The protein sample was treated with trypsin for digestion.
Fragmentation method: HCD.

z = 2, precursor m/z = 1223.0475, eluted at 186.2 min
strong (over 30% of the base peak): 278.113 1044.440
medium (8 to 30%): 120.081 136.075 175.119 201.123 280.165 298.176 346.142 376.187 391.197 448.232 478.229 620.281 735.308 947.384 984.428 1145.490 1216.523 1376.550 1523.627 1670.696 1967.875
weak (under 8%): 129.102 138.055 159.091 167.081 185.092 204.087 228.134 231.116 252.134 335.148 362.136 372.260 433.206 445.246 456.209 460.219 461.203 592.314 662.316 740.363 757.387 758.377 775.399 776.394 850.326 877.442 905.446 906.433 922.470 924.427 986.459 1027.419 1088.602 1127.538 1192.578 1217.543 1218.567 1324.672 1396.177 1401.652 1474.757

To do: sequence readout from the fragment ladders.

In neutral form, the 2+ precursor at m/z 1223.0475 has a mass of 2444.080 Da.

y fragments, read from the C-terminus, starting with one water and one proton (19.018):
y1 175.119: +156.101 = R
y2 335.148: +160.029 = C(+57.02)
y3 448.232: +113.084 = L/I
y5 620.281: +172.049 = possibly D + G (order not shown)
y6 735.308: +115.027 = D
y7 850.326: +115.018 = D
y8 947.384: +97.058 = P
y9 1044.440: +97.056 = P
y10 1145.490: +101.050 = T
y11 1216.523: +71.033 = A
y12 1376.550: +160.027 = C(+57.02)
y13 1523.627: +147.077 = F
y14 1670.696: +147.069 = F
y(n) 1967.875: +297.179 = an unresolved gap
Going from the last y ion to the whole peptide (MH+): 477.21 = an unresolved gap

b ladder (N-terminus first), start = proton (1.007):
b2 278.113: +277.106 = possibly N + Y (order not shown)
b3 391.197: +113.084 = L/I
b4 478.229: +87.032 = S
b6 662.316: +184.087 = possibly P + S (order not shown)
b7 775.399: +113.083 = L/I
b8 922.470: +147.071 = F
b(n) 1401.652: +479.182 = an unresolved gap

The steps fix (277.106 Da)LS(184.087 Da)LFFC(cam)ATPPDD(172.049 Da)LC(cam)R, where a mass stands for residues that they leave open. Each L may be isoleucine.

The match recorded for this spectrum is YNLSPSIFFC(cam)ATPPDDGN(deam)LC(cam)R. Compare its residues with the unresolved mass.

277.106 = YN (calculated 277.106)
184.087 = PS (calculated 184.085)
172.049 = GN(deam) (calculated 172.048)
The peptide's calculated mass is 2444.078 Da.

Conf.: high
Marked peaks: {"175.119": "y1", "335.148": "y2", "448.232": "y3", "620.281": "y5", "735.308": "y6", "850.326": "y7", "947.384": "y8", "1044.440": "y9", "1145.490": "y10", "1216.523": "y11", "1376.550": "y12", "1523.627": "y13", "1670.696": "y14", "1967.875": "y17", "984.428": "y17++", "278.113": "b2", "391.197": "b3", "478.229": "b4", "662.316": "b6", "775.399": "b7", "922.470": "b8", "1401.652": "b12", "1027.419": "y9-NH3", "460.219": "b4-H2O", "461.203": "b4-NH3", "757.387": "b7-H2O", "758.377": "b7-NH3", "905.446": "b8-NH3", "167.081": "internal SP-H2O", "185.092": "internal SP", "201.123": "internal LS", "228.134": "internal NL", "280.165": "internal LSP-H2O", "298.176": "internal LSP", "445.246": "internal PSIF", "592.314": "internal PSIFF", "120.081": "Imm-F", "136.075": "Imm-Y"}
Apparently also in the isolation window: FIDVPTLC(cam)EMLSYTPSSSKDR, charge 2, m/z 1223.60; its peaks: b3 376.187, y7 776.394, y8 877.442, y10 1127.538